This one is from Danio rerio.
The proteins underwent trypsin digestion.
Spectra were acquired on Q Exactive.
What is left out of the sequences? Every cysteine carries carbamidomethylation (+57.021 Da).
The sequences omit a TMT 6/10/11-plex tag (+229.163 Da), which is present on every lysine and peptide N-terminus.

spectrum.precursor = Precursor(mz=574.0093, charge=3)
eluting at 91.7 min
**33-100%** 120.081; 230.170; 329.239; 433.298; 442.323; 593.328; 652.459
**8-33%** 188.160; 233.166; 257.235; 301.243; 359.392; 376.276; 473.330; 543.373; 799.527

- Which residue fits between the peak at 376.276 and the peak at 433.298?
  For a gap of 57.022, the match is glycine (G), with residue mass 57.021.

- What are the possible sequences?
  VIPLFLSQCGK
Probability: 0.99

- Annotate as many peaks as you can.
  y1+ (376.28), y2+ (433.30), y3+ (593.33), b1+ (329.24), b2+ (442.32), b4+ (652.46), b5+ (799.53), a1+ (301.24), imm F (120.08), tag ion (230.17)

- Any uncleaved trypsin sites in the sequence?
  No missed sites.